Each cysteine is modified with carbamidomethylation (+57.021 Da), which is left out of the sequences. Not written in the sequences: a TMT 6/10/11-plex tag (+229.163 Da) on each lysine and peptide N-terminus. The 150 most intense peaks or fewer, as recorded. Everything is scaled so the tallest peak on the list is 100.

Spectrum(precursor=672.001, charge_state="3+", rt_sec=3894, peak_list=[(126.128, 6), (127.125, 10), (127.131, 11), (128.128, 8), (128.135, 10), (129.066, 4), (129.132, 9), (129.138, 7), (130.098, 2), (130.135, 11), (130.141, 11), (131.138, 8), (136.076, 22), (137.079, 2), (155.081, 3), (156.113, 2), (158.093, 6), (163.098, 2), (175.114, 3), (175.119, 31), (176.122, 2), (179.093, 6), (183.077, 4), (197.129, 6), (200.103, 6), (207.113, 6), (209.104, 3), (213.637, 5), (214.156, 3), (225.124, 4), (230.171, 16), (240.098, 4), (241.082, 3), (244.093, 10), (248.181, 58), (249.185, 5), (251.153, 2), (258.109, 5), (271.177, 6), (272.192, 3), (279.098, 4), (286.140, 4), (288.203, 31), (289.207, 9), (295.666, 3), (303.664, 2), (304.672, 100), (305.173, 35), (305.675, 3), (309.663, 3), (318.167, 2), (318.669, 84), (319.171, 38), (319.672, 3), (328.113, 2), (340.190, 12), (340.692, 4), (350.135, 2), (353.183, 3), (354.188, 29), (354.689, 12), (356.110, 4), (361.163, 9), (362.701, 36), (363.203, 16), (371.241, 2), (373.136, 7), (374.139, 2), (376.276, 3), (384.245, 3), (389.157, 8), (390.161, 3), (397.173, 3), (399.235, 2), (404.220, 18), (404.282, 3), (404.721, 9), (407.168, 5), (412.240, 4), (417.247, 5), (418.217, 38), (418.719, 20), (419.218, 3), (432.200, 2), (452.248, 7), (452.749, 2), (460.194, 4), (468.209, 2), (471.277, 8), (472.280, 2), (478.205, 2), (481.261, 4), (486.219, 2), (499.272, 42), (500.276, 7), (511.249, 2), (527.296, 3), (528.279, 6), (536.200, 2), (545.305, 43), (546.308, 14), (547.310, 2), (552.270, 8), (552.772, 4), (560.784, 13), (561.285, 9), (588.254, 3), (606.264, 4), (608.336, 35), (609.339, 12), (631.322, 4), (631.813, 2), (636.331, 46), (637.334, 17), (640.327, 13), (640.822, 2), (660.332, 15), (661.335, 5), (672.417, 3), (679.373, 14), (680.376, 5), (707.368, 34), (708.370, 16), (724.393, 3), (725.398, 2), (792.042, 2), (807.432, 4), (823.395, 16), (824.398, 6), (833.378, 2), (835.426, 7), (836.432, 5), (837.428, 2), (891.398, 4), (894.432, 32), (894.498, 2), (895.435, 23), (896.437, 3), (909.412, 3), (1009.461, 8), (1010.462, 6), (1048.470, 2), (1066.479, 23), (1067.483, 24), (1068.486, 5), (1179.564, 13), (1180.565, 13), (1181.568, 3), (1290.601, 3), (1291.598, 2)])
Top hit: no reliable match
Observed mass: 2012.981 Da

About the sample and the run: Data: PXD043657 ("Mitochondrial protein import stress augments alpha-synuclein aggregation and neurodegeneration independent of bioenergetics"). The sample was obtained from Mus musculus. Experimental condition: material: spinal cord, Triton X-100 insoluble fraction; extract: 0.5% Triton X-100 insoluble fraction. Digestion protease: trypsin. Instrument used: Orbitrap Fusion Lumos.